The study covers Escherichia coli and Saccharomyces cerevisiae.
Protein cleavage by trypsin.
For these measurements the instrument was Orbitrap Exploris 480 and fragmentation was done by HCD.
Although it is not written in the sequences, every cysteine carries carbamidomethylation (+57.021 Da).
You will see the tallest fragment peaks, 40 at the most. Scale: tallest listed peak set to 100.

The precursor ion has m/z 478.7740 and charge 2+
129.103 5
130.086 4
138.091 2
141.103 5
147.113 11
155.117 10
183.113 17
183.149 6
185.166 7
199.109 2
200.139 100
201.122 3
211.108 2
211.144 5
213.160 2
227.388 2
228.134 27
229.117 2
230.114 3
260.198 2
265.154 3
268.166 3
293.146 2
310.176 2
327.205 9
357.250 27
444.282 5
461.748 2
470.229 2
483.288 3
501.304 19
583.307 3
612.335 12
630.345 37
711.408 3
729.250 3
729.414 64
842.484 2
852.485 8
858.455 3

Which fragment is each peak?
y1 +K = 147.113, y2 +I = 260.198, y3 +P = 357.250, y4 +S = 444.282, y5 +G = 501.304, y6 +E = 630.345, y7 +V = 729.414, b2 +NL = 228.134, b3 +V = 327.205, y1-H2O = 129.103, y1-NH3 = 130.086, y5-H2O = 483.288, y6-H2O = 612.335, y7-H2O = 711.408, b2-NH3 = 211.108, b3-NH3 = 310.176, a2 = 200.139, PI-CO internal = 183.149, LV-CO internal = 185.166, VE-CO internal = 201.122, PI internal = 211.144, LV internal = 213.160, VE internal = 229.117

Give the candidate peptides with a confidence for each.
NLVEGSPIK
Posterior probability: 99%

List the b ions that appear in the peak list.
b2 and b3.